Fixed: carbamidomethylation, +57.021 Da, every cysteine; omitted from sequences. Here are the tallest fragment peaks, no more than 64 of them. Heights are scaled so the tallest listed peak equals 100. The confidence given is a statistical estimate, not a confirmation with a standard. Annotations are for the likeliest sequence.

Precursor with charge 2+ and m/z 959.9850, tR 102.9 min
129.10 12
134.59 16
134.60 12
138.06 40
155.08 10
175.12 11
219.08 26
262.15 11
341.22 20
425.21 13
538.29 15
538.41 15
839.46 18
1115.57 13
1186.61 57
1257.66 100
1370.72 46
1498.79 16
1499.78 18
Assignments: 175.12 -> y1 +R, 262.15 -> y2 +S, 425.21 -> y3 +Y, 538.29 -> y4 +L, 839.46 -> y7 +STI, 1115.57 -> y9 +M(+31.99)L, 1186.61 -> y10 +A, 1257.66 -> y11 +A, 1370.72 -> y12 +I, 1498.79 -> y14 +GA, 219.08 -> b2 +AM(+15.99), 155.08 -> b2-64
Rank 1: AM(+15.99)TTGAIAAM(+31.99)LSTILYSR (0.90)
Modifications: oxidation on M2 and dioxidation on M10 | Monoisotopic mass: 1917.9540 Da | Intensity explained: 72% | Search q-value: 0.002 | Protein's organism: Homo sapiens | Measured neutral mass: 1917.955 Da

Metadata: The sample was taken from Homo sapiens. Formaldehyde cross-linking, lysis with bortezomib, anti-FLAG agarose pull-down, 3xFLAG peptide elution, decrosslinking in LDS buffer, short SDS-PAGE, in-gel trypsin digestion, LC-MS/MS on Q Exactive. Recorded for this sample: strain: HCT116; material: cells; genotype: PSMD6-EGFP-3xFLAG knock-in (homozygous); treatment: formaldehyde cross-linking 0.2%; extract: anti-FLAG pull-down, FLAG peptide elution. Protein digestion was performed with trypsin. The mass spectrometer used was Q Exactive, with HCD as the fragmentation method.